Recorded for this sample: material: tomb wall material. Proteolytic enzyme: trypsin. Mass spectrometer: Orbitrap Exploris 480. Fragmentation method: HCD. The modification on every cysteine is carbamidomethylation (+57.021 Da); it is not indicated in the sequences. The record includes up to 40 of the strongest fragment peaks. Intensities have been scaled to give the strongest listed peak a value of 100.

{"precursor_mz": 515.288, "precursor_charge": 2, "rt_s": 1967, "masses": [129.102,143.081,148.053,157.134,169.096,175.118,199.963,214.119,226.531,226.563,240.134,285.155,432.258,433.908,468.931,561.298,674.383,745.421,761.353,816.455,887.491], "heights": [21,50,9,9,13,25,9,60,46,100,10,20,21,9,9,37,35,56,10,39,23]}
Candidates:
#1 AAAAALEGISR (near certain, 99%)
Calculated mass: 1028.5615 Da | Neutral mass: 1028.561 Da | Stretches of unproven order: G8-S10
Fragment matches:
- b2, 143.081
- y1, 175.118
- b3, 214.119
- b4, 285.155
- y4, 432.258
- y5, 561.298
- y6, 674.383
- y7, 745.421
- y8, 816.455
- y9, 887.491